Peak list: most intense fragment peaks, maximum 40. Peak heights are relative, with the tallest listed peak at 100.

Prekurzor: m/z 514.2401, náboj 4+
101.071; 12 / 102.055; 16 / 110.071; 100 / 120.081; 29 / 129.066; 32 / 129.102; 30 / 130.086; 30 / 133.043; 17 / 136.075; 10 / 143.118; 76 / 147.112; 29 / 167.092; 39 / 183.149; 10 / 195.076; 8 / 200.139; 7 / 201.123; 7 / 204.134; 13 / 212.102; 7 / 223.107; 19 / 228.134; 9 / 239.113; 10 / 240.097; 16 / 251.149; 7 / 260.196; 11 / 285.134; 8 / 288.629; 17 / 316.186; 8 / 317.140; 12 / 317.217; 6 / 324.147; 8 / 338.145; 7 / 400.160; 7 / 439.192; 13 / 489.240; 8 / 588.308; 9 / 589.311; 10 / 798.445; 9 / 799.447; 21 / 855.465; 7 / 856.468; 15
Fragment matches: {"101.071": "a1", "102.055": "imm(E)", "110.071": "imm(H)", "120.081": "imm(F)", "129.102": "y1-18", "130.086": "y1-17", "133.043": "imm(C(cam))", "147.112": "y1", "239.113": "b2-18", "240.097": "b2-17", "260.196": "y2", "317.140": "b5-18^2", "400.160": "internal-DFH", "439.192": "b4-18"}
Best match: QQAEH[Carbamidomethyl]AVEGDC[Carbamidomethyl]DFHILK, long shot, 15%; else QQAEHAVEGDC[Carbamidomethyl]DFH[Carbamidomethyl]ILK, long shot, 15%
These differ only in where the modification sits.
Observed mass: 2052.931 Da

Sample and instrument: The biological material was derived from Rattus norvegicus. The proteins had been digested by trypsin.